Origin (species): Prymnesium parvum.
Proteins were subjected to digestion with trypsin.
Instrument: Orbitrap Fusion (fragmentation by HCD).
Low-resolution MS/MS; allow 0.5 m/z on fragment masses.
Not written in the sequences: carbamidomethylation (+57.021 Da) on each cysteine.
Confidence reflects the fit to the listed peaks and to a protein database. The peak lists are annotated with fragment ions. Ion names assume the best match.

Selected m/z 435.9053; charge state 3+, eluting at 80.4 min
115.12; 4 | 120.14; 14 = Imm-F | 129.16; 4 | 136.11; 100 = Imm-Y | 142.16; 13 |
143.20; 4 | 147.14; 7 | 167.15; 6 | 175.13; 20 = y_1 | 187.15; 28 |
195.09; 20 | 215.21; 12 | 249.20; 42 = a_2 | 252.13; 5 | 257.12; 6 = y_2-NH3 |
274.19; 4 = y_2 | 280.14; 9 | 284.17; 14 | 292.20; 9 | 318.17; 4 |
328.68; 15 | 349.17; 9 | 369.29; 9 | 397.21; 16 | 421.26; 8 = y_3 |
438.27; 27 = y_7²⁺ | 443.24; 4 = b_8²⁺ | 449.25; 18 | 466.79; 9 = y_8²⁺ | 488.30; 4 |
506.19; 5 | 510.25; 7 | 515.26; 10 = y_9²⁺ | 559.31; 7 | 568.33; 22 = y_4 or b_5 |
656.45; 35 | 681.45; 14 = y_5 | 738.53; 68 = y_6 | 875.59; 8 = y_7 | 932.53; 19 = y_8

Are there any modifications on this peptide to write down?
Modifications to report: none.

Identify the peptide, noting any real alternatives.
IYPGHGIFFVR - confident, 99%

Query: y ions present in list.
y1, y2, y3, y5, y6, y7, y8 and y9.

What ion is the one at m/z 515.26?
m/z: 515.26 | Ion: y_9²⁺ | Description: the last 9 residues (PGHGIFFVR), charge 2+

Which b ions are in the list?
b8.